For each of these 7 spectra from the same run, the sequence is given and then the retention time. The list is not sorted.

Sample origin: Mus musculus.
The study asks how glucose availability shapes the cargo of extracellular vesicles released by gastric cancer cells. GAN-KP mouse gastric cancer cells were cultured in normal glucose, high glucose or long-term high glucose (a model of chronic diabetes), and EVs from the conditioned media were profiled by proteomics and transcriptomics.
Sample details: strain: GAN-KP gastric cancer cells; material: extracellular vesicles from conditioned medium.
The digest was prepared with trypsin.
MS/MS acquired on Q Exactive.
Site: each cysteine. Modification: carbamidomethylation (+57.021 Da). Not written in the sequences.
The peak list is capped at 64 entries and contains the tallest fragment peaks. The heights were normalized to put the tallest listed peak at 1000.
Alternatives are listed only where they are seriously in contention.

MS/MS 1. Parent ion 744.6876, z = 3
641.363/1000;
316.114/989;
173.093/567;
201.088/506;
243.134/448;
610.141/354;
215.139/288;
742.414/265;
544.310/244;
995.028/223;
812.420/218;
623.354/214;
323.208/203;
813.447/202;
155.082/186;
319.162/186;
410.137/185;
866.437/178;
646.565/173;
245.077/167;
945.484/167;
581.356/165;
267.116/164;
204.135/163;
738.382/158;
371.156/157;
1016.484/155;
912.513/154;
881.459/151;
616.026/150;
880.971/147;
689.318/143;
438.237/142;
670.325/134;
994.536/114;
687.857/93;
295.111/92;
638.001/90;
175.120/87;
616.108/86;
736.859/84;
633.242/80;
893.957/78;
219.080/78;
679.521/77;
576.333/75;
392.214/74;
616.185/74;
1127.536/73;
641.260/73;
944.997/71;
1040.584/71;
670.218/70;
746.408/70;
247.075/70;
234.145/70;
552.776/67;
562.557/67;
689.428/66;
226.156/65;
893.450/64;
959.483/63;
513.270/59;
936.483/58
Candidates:
#1 AEDMYMVQSHQVATPPKDGK | almost certain, 99%
Matched peaks: 173.093 a(2), 201.088 b(2), 204.135 y(2), 219.080 internal-DM-28, 226.156 internal-PK, 245.077 internal-ED, 247.075 internal-DM, 267.116 internal-MY-28, 295.111 internal-MY, 316.114 b(3), 319.162 y(3), 323.208 internal-PPK, 410.137 internal-DMY, 438.237 internal-PPKD, 544.310 y(5), 623.354 y(6)-18, 641.363 y(6), 687.857 y(13)-18^2, 742.414 y(7), 813.447 y(8), 893.450 y(16)^2, 893.957 y(16)^2 M+1, 912.513 y(9), 1016.484 y(18)^2, 1040.584 y(10)
Elution time: 19.7 minutes

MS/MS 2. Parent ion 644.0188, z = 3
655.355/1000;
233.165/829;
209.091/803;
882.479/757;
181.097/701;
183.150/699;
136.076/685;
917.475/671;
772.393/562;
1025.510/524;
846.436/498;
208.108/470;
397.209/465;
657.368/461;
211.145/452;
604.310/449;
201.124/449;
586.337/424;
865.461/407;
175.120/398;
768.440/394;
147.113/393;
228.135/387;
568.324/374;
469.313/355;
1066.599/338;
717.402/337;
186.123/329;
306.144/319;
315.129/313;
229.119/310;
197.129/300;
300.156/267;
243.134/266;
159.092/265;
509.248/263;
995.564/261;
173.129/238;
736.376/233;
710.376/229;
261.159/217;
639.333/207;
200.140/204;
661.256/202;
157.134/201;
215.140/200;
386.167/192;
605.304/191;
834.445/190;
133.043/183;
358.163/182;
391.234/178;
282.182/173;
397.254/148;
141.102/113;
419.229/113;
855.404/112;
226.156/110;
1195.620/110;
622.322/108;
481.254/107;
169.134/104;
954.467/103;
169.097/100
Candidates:
#1 QPPLADLEALNLSGNHLK | almost certain, 99%
Matched peaks: 147.113 y(1), 208.108 b(2)-18, 209.091 b(2)-17, 282.182 internal-PLA, 300.156 internal-LAD, 306.144 b(3)-17, 358.163 internal-DLE, 397.209 internal-PLAD, 397.254 y(3), 419.229 b(4)-17, 568.324 y(5), 604.310 b(6)-18, 605.304 b(6)-17, 622.322 b(6), 639.333 internal-PLADLE, 655.355 y(6), 717.402 b(7)-18, 768.440 y(7), 846.436 b(8)-18, 865.461 y(8)-17, 882.479 y(8), 917.475 b(9)-18, 995.564 y(9), 1066.599 y(10)
Elution time: 49.2 minutes

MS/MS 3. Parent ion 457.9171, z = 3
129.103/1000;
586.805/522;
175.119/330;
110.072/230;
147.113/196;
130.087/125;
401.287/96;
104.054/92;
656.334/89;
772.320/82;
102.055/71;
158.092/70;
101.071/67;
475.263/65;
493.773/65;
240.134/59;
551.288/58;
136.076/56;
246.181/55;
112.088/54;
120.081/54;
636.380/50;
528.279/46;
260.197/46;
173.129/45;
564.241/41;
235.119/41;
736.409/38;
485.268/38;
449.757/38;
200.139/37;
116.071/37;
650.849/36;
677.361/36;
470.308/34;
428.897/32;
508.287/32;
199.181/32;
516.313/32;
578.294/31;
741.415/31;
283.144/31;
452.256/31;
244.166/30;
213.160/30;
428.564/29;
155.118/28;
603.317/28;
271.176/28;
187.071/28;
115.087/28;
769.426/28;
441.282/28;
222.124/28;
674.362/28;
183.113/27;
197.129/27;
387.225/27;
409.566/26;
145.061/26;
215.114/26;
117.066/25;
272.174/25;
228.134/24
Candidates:
#1 AKADRENADIIR | almost certain, 99%
Matched peaks: 102.055 imm. E, 112.088 imm. R-17, 158.092 y(1)-17, 175.119 y(1), 183.113 b(2)-17, 200.139 b(2), 271.176 b(3), 401.287 y(3), 493.773 y(8)^2, 516.313 y(4), 551.288 y(9)^2, 578.294 y(10)-17^2, 586.805 y(10)^2, 650.849 y(11)^2
Elution time: 8.2 minutes

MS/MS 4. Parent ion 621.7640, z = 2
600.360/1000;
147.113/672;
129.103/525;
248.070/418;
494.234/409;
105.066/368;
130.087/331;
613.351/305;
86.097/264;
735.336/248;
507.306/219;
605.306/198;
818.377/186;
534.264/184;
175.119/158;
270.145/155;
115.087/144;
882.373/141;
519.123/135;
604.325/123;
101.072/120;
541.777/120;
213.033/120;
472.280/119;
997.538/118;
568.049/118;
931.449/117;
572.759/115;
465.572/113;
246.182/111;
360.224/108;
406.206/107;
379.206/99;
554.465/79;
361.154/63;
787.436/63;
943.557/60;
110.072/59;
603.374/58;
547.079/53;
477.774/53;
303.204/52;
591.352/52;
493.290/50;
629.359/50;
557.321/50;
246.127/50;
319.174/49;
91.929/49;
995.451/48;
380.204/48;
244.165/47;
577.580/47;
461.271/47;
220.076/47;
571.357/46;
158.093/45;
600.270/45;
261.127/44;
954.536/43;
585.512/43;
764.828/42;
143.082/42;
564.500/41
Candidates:
#1 SCIM[+15.9949]NSGASGSR | almost certain, 99%
Matched peaks: 86.097 imm. L/I, 158.093 y(1)-17, 175.119 y(1), 220.076 a(2), 248.070 b(2), 319.174 y(3), 361.154 b(3), 406.206 y(4), 534.264 y(6), 735.336 y(8), 818.377 y(9)-64, 882.373 y(9), 995.451 y(10)
Elution time: 5.8 minutes

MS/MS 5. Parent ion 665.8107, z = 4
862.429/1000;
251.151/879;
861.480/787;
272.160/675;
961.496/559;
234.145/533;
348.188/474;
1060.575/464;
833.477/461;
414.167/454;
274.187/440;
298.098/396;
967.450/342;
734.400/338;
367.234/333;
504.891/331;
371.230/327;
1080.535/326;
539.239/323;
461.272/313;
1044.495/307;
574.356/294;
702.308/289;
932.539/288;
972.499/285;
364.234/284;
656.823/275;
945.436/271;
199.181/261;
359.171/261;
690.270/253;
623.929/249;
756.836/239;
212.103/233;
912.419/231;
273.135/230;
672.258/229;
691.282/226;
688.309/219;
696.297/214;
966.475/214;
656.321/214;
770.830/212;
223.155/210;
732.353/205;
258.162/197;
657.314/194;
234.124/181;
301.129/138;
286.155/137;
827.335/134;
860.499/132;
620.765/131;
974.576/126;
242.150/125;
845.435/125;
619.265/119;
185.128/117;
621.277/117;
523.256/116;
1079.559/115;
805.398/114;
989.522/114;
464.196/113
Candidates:
#1 HCSFASHIHYYHMQSAELLNSK | almost certain, 99%
Matched peaks: 234.145 y(2), 298.098 b(2), 348.188 y(3), 414.167 b(7)^2, 461.272 y(4), 464.196 internal-HYY, 539.239 b(9)^2, 574.356 y(5), 620.765 b(10)^2, 672.258 b(6)-18, 690.270 b(6), 696.297 b(17)^3, 702.308 b(11)^2, 770.830 b(12)^2, 827.335 b(7), 972.499 y(9)-17, 989.522 y(9)
Elution time: 28.8 minutes

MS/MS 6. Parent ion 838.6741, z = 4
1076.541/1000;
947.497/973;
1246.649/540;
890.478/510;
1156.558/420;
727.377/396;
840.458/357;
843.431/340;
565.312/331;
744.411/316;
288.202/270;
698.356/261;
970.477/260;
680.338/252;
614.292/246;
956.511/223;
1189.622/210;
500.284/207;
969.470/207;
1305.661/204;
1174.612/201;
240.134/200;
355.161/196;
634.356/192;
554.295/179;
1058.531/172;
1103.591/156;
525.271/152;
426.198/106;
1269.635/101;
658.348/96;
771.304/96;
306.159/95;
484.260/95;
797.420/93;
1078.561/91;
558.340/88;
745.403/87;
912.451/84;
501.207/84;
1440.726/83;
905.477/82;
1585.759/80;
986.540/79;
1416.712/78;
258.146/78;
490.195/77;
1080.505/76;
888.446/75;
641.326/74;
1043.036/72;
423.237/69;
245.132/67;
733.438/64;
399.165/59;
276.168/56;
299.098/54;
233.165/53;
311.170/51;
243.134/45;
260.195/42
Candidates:
#1 NRDDLLLNSDIFWKPQEAVQGDVGSFM[+15.9949]IK | almost certain, 99%
Matched peaks: 260.195 y(2), 355.161 internal-PQE, 426.198 internal-PQEA, 501.207 b(4), 554.295 y(4), 614.292 b(5), 634.356 y(6)-64, 641.326 y(5), 680.338 y(6)-18, 698.356 y(6), 727.377 b(6), 797.420 y(7), 840.458 b(7), 905.477 b(15)-18^2, 912.451 y(8), 969.470 y(9), 1043.036 b(17)^2, 1078.561 b(18)^2, 1080.505 y(10)-17, 1156.558 b(10), 1269.635 b(11), 1416.712 b(12), 1585.759 b(13)-17
Elution time: 62.2 minutes

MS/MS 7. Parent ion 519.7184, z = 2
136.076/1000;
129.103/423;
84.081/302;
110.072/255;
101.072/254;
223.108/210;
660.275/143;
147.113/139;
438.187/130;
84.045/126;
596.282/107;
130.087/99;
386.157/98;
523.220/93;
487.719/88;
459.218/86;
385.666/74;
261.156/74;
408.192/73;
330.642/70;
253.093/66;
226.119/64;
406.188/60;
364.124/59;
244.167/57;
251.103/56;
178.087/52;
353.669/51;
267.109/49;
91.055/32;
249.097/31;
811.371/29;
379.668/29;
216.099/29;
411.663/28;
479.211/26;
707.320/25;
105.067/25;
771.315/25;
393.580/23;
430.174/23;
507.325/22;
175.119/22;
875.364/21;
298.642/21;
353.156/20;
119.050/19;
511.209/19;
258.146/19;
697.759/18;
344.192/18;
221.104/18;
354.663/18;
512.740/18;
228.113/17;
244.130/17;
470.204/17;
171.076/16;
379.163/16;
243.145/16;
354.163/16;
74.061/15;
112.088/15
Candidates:
#1 YSQHDM[+15.9949]NK | almost certain, 99%
Matched peaks: 84.045 imm. Q-17, 84.081 imm. K-17, 101.072 imm. Q, 110.072 imm. H, 129.103 y(1)-18, 130.087 y(1)-17, 136.076 imm. Y, 147.113 y(1), 216.099 internal-SQ, 223.108 a(2), 243.145 y(2)-18, 244.130 y(2)-17, 251.103 b(2), 253.093 internal-HD, 261.156 y(2), 298.642 y(5)-64^2, 330.642 y(5)^2, 344.192 y(3)-64, 353.156 internal-SQH, 379.163 b(3), 385.666 y(6)-18^2, 386.157 y(6)-17^2, 406.188 y(7)-64^2, 408.192 y(3), 438.187 y(7)^2, 459.218 y(4)-64, 487.719 p-64^2, 511.209 p-17^2, 523.220 y(4), 596.282 y(5)-64, 660.275 y(5), 771.315 y(6)-17, 811.371 y(7)-64, 875.364 y(7)
Elution time: 4.7 minutes